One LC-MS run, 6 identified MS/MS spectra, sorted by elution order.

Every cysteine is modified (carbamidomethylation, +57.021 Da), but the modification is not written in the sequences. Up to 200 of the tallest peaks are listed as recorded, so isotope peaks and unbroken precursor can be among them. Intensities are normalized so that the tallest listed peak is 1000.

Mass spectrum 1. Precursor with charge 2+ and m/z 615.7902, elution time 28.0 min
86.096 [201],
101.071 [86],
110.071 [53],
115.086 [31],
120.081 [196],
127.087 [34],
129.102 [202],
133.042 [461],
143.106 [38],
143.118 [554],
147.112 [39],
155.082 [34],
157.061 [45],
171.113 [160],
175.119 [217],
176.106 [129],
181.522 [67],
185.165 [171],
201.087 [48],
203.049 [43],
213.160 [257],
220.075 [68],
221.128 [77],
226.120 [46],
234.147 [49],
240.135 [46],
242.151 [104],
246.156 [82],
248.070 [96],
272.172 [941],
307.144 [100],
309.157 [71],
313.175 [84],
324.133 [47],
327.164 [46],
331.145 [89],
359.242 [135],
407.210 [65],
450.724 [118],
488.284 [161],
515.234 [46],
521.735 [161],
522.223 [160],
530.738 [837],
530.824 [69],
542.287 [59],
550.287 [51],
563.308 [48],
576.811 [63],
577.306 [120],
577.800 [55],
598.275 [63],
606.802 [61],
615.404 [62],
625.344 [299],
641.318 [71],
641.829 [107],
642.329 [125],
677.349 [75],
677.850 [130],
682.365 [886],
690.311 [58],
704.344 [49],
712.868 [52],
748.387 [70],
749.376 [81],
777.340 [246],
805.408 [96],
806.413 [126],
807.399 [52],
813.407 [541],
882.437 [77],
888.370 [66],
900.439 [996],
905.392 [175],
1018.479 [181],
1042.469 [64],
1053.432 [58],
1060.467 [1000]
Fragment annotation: 1060.467 y9, 900.439 y8, 682.365 y6, 530.738 y9 2+, 143.118 a2, 813.407 y7, 133.042 immonium C(cam), 625.344 y5, 175.119 y1, 86.096 immonium L/I, 488.284 y4, 521.735 y9-H2O 2+, 171.113 b2, 522.223 y9-NH3 2+, 359.242 y3, 450.724 y8 2+, 248.070 internal-CS, 331.145 b3, 313.175 y5 2+, 246.156 y2, 882.437 y8-H2O, 220.075 internal-CS-CO, 407.210 y7 2+, 1042.469 y9-H2O, 110.071 immonium H, 324.133 internal-GHE
Match: GICSMGHELAR
Chance of being right: 0.99
Alternative assignments: none close
Precursor mass error: +1.1 ppm | Precursor neutral mass: 1229.566 Da

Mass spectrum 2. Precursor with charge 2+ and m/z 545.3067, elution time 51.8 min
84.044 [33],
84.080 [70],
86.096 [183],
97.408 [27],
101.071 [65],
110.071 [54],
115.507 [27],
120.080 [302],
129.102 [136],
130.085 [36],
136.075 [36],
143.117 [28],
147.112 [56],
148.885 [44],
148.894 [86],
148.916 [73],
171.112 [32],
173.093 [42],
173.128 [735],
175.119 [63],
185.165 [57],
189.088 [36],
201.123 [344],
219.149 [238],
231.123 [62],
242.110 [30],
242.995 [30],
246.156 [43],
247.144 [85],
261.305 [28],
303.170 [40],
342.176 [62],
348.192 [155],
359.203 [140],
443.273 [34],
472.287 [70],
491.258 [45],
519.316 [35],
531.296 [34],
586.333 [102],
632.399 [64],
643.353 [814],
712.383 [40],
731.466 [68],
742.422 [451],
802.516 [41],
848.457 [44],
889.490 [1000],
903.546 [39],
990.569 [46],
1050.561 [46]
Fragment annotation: 889.490 y8, 643.353 y6, 173.128 a2, 742.422 y7, 201.123 b2, 120.080 immonium F, 219.149 internal-VF-CO, 86.096 immonium L/I, 348.192 b3, 359.203 y3, 586.333 y5, 247.144 internal-VF, 472.287 y4, 175.119 y1, 342.176 y3-NH3
Match: TVFVGNLPSR
Chance of being right: 0.99
Alternative assignments: none close
Precursor mass error: +0.9 ppm | Precursor neutral mass: 1088.599 Da

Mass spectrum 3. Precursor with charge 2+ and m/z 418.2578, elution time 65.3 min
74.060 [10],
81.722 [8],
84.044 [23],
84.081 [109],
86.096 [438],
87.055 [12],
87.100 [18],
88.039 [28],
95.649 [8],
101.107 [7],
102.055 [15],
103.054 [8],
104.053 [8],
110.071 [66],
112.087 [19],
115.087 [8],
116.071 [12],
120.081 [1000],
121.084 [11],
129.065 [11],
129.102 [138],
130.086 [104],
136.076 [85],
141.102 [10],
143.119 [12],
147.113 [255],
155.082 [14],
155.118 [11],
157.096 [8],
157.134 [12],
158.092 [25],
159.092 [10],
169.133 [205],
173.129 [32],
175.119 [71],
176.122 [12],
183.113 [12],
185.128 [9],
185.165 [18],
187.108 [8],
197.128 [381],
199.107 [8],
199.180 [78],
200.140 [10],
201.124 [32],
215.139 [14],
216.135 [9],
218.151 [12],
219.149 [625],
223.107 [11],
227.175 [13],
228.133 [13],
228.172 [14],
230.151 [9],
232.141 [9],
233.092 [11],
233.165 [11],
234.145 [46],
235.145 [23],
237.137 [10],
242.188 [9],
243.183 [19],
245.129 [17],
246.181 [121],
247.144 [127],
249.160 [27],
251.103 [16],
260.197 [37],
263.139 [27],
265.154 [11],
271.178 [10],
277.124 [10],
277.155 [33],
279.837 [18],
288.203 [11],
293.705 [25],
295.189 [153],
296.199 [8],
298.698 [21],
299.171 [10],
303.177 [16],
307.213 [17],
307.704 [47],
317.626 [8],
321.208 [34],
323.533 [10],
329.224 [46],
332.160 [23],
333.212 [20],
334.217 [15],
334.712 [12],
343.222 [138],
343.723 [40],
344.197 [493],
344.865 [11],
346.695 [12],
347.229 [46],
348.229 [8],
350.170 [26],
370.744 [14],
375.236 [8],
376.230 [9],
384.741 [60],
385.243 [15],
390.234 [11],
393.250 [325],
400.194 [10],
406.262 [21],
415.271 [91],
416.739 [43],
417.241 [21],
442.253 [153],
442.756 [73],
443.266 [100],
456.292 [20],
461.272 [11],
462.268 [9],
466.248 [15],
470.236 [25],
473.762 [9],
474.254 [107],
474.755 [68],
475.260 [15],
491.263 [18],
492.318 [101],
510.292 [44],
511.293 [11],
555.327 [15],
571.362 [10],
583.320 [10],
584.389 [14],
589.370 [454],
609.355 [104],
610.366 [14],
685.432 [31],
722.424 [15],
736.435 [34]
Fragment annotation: 120.081 immonium F, 219.149 a2, 344.197 b3, 589.370 y5, 197.128 internal-PV, 393.250 y3, 147.113 y1, 169.133 internal-PV-CO, 295.189 y5 2+, 129.102 y1-H2O, 247.144 b2, 246.181 y2, 84.081 immonium K-NH3, 130.086 y1-NH3, 492.318 y4, 443.266 b4, 415.271 a4, 736.435 y6, 491.263 internal-FPVF, 245.129 internal-FP, 228.172 y2-H2O, 121.084 immonium F isotope, 375.236 y3-H2O, 101.107 immonium K
Match: VFPVFVK
Chance of being right: 0.99
Alternative assignments: none close
Precursor mass error: +0.8 ppm | Precursor neutral mass: 834.501 Da

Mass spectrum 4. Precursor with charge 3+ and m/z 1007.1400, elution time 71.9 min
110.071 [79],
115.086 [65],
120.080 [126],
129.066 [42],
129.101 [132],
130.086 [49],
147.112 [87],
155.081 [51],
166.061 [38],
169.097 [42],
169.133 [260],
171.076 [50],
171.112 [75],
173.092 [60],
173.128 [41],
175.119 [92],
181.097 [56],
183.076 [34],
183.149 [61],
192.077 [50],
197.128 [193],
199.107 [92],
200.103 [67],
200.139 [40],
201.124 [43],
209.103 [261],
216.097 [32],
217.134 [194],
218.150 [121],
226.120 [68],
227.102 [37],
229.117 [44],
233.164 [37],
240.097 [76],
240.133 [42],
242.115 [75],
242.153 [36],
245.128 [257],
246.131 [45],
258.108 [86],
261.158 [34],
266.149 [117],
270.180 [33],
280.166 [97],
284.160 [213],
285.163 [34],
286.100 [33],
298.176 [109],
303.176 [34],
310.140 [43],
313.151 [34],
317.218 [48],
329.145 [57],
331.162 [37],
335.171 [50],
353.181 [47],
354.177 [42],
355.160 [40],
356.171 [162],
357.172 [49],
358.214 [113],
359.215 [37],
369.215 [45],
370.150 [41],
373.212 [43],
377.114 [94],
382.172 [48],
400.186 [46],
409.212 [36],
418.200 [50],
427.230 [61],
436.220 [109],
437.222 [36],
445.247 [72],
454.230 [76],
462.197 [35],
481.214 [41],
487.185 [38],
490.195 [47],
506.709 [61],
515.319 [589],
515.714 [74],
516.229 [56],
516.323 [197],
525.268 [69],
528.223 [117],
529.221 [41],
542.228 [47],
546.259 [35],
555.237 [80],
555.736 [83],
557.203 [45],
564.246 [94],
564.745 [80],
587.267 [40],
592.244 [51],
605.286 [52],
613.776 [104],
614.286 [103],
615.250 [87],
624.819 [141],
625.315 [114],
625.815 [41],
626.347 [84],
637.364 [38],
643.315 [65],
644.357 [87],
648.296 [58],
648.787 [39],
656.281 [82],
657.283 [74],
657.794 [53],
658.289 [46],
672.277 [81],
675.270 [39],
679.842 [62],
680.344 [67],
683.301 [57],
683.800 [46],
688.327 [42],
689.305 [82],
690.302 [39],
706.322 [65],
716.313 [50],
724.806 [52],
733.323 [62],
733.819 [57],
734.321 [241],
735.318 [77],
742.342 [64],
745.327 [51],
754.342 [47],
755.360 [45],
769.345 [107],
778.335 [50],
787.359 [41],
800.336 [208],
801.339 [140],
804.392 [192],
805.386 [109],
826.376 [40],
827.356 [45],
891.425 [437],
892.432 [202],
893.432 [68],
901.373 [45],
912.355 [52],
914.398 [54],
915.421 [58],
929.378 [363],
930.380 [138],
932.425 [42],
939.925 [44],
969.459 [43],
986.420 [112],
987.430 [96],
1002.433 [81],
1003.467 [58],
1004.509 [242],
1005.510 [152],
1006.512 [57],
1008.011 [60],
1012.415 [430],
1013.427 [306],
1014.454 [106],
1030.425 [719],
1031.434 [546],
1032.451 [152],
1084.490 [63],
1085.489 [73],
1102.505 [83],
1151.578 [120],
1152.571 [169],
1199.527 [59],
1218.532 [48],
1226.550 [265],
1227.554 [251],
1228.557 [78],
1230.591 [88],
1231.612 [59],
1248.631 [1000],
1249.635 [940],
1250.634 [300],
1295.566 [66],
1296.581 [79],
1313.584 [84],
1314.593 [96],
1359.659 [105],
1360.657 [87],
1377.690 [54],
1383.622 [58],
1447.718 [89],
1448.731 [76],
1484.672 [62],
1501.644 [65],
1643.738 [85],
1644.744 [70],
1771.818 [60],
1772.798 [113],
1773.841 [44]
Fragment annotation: 1248.631 y11, 1249.635 y11 isotope, 1030.425 b10, 515.319 y5, 1031.434 b10 isotope, 891.425 y8, 1012.415 b10-H2O, 929.378 b9, 1013.427 b10-H2O isotope, 1250.634 y11 2nd isotope, 1226.550 b12, 209.103 b2, 169.133 internal-PV-CO, 245.128 internal-PF, 1227.554 b12 isotope, 1004.509 y9, 734.321 internal-PFLSCE, 284.160 internal-PVS, 800.336 b8, 892.432 y8 isotope, 516.323 y5 isotope, 217.134 internal-PF-CO, 197.128 internal-PV, 804.392 y7, 1152.571 y10 isotope, 356.171 b3, 1005.510 y9 isotope, 624.819 y11 2+, 801.339 b8 isotope, 930.380 b9 isotope, 129.101 y1-H2O, 120.080 immonium F, 218.150 y2, 1151.578 y10, 528.223 b5, 266.149 internal-PVS-H2O, 625.315 y11 2+ isotope, 358.214 internal-PFL, 298.176 internal-TPV, 1359.659 y12-NH3, 613.776 b12 2+, 280.166 internal-TPV-H2O, 1314.593 b13 isotope, 564.246 b11 2+, 377.114 internal-SCE, 199.107 internal-TP, 1447.718 y13, 615.250 b6, 147.112 y1, 644.357 y6, 1360.657 y12-NH3 isotope, 258.108 internal-QE, 1643.738 b17, 626.347 y6-H2O, 1313.584 b13, 555.736 b11-NH3 2+, 672.277 b7, 1002.433 a10, 564.745 b11 2+ isotope, 555.237 b11-H2O 2+, 1296.581 b13-H2O isotope, 110.071 immonium H, 1228.557 b12 2nd isotope, 735.318 internal-PFLSCE isotope, 240.097 internal-QE-H2O, 1448.731 y13 isotope, 171.112 internal-VA, 515.714 b10 2+, 445.247 internal-PFLS, 1644.744 b17 isotope, 893.432 y8 2nd isotope, 226.120 internal-QP, 200.103 internal-AQ, 680.344 y12-NH3 2+, 1295.566 b13-H2O, 1501.644 b15, 679.842 y12-H2O 2+, 506.709 b10-H2O 2+, 173.092 internal-TA, 1771.818 b18, 1231.612 y11-NH3, 648.296 b13-H2O 2+, 1006.512 y9 2nd isotope, 181.097 internal-TP-H2O, 912.355 b9-NH3, 155.081 internal-TA-H2O, 778.335 b16-NH3 2+, 130.086 y1-NH3, 357.172 b3 isotope, 317.218 y3, 490.195 internal-LSCE, 246.131 internal-PF isotope, 369.215 internal-PTVA, 201.124 y2-NH3, 625.815 y11 2+ 2nd isotope, 787.359 y7-NH3, 200.139 y2-H2O, 648.787 b13-NH3 2+, 359.215 internal-PFL isotope, 233.164 internal-FL-CO, 331.162 internal-STAA, 227.102 internal-EP, 285.163 internal-PVS isotope, 261.158 internal-FL
Match: AHFGDSGQETPVSSTAAQPFLSCEPTVAK
Chance of being right: 0.99
Alternative assignments: none close
Precursor mass error: -1.6 ppm | Precursor neutral mass: 3018.398 Da

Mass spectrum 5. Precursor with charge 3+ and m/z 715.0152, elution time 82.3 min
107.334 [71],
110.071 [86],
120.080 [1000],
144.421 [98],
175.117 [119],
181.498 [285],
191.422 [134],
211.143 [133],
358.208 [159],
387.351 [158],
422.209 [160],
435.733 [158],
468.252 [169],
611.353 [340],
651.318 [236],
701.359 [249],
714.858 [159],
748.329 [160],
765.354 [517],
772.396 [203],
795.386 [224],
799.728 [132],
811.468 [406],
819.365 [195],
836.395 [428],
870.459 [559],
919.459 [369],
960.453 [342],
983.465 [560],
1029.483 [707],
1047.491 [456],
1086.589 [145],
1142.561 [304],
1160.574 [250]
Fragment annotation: 120.080 immonium F, 1029.483 b9-H2O, 983.465 y9, 765.354 y7, 1047.491 b9, 836.395 y8, 919.459 y9-CH4SO, 960.453 b8, 1142.561 b10-H2O, 1160.574 b10, 701.359 y7-CH4SO, 651.318 y6, 795.386 b7-H2O, 772.396 y8-CH4SO, 819.365 y8-NH3, 422.209 y4, 748.329 y7-NH3, 358.208 y4-CH4SO, 110.071 immonium H
Match: LAHEQSFFSLFANTQGM[+15.9949]AK
Chance of being right: 0.90
Alternative assignments: none close
Precursor mass error: +1.6 ppm | Precursor neutral mass: 2142.024 Da

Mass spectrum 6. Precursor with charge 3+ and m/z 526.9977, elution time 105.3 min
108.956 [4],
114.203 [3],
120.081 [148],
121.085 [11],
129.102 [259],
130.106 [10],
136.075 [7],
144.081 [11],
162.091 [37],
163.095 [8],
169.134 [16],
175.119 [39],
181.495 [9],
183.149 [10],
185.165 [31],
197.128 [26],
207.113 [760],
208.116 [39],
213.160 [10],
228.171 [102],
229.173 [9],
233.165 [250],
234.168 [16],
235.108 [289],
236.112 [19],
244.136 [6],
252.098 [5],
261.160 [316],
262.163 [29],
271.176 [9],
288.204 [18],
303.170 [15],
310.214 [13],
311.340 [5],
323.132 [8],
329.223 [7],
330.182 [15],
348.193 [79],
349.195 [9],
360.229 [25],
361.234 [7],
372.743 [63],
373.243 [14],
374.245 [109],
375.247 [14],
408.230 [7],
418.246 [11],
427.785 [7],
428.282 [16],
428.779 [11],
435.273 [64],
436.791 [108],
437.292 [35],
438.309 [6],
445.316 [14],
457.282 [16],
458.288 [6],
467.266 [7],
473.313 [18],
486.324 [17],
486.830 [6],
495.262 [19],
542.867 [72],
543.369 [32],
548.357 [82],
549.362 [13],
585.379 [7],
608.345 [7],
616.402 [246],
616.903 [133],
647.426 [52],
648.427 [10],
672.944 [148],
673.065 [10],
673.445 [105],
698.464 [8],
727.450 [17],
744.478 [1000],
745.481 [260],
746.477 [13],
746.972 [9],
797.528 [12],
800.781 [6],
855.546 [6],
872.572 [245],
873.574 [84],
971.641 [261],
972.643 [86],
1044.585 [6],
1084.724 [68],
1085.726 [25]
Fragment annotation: 744.478 y6, 207.113 a2, 261.160 internal-FL, 235.108 b2, 971.641 y8, 745.481 y6 isotope, 233.165 internal-FL-CO, 616.402 y10 2+, 872.572 y7, 672.944 y11 2+, 120.081 immonium F, 616.903 y10 2+ isotope, 374.245 internal-LFI, 436.791 y7 2+, 673.445 y11 2+ isotope, 228.171 internal-VK, 972.643 y8 isotope, 873.574 y7 isotope, 548.357 y4, 348.193 b3, 542.867 y9 2+, 1084.724 y9, 435.273 y3, 372.743 y6 2+, 647.426 y5, 208.116 a2 isotope, 175.119 y1, 437.292 y7 2+ isotope, 543.369 y9 2+ isotope, 185.165 internal-IV-CO, 262.163 internal-FL isotope, 197.128 internal-PV, 1085.726 y9 isotope, 360.229 internal-FIV, 236.112 b2 isotope, 495.262 b4, 288.204 y2, 473.313 internal-LFIV, 727.450 y6-NH3, 486.324 y8 2+, 234.168 internal-FL-CO isotope, 169.134 internal-PV-CO, 457.282 internal-PVIF, 330.182 b3-H2O, 375.247 internal-LFI isotope, 373.243 y6 2+ isotope, 549.362 y4 isotope, 310.214 internal-PVI, 418.246 y3-NH3, 121.085 immonium F isotope, 648.427 y5 isotope, 213.160 internal-IV, 349.195 b3 isotope, 229.173 internal-VK isotope, 271.176 y2-NH3, 467.266 a4, 408.230 internal-FLF, 361.234 internal-FIV isotope, 608.345 b5, 855.546 y7-NH3, 458.288 internal-PVIF isotope, 438.309 internal-IVKP
Match: SFLFIVKPVIFIR
Chance of being right: 0.99
Alternative assignments: none close
Precursor mass error: +1.0 ppm | Precursor neutral mass: 1577.971 Da

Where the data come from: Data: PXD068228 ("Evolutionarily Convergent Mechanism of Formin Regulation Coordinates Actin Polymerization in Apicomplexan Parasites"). The sample under study is from Toxoplasma gondii ME49. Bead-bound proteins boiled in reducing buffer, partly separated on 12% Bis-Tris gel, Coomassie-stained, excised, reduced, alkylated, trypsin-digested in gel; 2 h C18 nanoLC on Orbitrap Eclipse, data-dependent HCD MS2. Sample conditions: strain: ME49; extract: in-gel tryptic digest. The peptides come from proteins digested with trypsin. MS instrument: Orbitrap Eclipse.